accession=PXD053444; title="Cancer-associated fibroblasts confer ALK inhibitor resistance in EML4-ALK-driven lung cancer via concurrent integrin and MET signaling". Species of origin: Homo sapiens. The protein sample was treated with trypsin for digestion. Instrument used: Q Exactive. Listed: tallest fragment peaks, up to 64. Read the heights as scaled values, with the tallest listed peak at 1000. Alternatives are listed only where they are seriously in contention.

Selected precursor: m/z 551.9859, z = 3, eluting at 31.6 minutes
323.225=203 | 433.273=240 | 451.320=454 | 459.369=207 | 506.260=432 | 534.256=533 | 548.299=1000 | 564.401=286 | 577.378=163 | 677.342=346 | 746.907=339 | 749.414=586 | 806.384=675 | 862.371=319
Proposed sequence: (tmtpro)-QDEEQRLK(tmtpro)
Estimated probability: 99%
Next best: none
Elemental formula: C58[13C]14H122N16[15N]4O23
Share of listed intensity explained: 52%
Bonds covered: 6 of 7
From protein: Calreticulin (CALR, P27797)
Location: 361-368
Protein's organism: Homo sapiens
Neutral mass: 1652.936 Da
What each peak is:
323.225=203 [?] | 433.273=240 [b1] | 451.320=454 [y1] | 459.369=207 [?] | 506.260=432 [?] | 534.256=533 [?] | 548.299=1000 [b2] | 564.401=286 [y2] | 577.378=163 [?] | 677.342=346 [b3] | 746.907=339 [?] | 749.414=586 [?] | 806.384=675 [b4] | 862.371=319 [?]